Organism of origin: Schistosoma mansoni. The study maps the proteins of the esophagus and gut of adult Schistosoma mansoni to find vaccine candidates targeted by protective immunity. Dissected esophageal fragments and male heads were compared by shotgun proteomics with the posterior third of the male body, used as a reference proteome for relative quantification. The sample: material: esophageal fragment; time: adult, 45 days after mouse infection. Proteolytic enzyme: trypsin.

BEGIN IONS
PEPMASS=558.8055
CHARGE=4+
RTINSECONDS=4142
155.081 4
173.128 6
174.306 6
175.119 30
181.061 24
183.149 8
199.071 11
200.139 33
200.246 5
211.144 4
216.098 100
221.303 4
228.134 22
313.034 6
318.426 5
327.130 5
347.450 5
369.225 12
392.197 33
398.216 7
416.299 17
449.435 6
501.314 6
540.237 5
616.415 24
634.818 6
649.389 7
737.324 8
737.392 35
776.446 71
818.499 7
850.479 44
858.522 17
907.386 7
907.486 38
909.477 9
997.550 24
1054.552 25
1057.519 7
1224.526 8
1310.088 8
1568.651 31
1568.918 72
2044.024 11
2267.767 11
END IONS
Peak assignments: 175.119 [y1] | 416.299 [y3] | 616.415 [y5] | 776.446 [y6] | 907.486 [y7] | 1054.552 [y8] | 216.098 [b2] | 200.139 [y3-17^2+] | 199.071 [b2-17] | 183.149 [internal-IP-28] | 211.144 [internal-IP] | 398.216 [internal-PSGR]
Peptide: SQIPSGRPIELFMC[Carbamidomethyl]SILKR, probability 0.90
Molecular formula: C98H166N28O27S2
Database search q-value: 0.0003
Organism: Schistosoma mansoni
Neutral mass: 2231.193 Da
Order taken from the database: S1-Q2, I3-L11, S15-I16, L17-K18